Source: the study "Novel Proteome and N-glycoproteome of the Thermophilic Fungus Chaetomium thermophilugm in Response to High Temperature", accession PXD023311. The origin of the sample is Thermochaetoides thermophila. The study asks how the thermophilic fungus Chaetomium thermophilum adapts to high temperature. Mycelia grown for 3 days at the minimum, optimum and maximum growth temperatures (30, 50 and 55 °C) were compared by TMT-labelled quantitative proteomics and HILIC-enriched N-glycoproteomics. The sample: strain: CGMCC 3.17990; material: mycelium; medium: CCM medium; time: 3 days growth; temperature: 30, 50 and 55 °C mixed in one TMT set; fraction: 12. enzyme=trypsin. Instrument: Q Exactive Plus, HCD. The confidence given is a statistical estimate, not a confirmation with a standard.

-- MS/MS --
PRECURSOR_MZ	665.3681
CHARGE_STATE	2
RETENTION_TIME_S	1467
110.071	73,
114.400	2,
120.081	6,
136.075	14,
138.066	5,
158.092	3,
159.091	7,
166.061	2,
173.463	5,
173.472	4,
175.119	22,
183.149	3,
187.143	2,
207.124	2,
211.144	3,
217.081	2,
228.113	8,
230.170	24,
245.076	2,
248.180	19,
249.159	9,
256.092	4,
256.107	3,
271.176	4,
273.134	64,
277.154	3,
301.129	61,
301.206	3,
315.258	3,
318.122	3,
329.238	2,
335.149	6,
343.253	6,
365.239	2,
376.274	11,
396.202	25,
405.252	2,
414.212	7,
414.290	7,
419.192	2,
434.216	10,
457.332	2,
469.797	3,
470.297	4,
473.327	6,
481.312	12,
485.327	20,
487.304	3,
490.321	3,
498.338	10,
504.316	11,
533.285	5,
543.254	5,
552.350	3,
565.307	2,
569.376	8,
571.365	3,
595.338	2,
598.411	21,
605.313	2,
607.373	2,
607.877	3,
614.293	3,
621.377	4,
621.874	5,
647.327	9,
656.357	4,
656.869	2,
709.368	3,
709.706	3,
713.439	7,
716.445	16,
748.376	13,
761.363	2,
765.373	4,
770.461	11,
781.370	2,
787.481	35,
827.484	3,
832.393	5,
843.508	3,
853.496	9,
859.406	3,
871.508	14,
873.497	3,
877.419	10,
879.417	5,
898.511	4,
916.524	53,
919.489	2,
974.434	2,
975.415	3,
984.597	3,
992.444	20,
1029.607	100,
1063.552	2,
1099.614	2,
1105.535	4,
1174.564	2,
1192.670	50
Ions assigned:
- y1, 175.12
- y4, 498.34
- y5, 569.38
- y6, 716.45
- y7, 787.48
- y8, 916.52
- y9, 1029.61
- y10, 1192.67
- b2, 301.13
- b3, 414.21
- b4, 543.25
- b5, 614.29
- b6, 761.36
- b7, 832.39
- y1-NH3, 158.09
- y2-NH3, 271.18
- y4-NH3, 481.31
- y5-NH3, 552.35
- y7-NH3, 770.46
- y8-H2O, 898.51
- b3-H2O, 396.20
- a2, 273.13
- p-H2O++, 656.36
- int. PL-CO, 183.15
- int. PL, 211.14
- int. YI-CO, 249.16
- int. YI, 277.15
- int. EAFA, 419.19
- immonium H, 110.07
- immonium F, 120.08
- immonium Y, 136.08
Rank 1: HYIEAFAPLLR
Assignment confidence: 99%
Close rivals: none
Calculated mass: 1328.7241 Da | Cleavages seen: 8 of 10 | From protein: Glucanase (CTHT_0050750, G0SD43) | Protein positions: 359-369 | Species: Chaetomium thermophilum | Observed mass: 1328.722 Da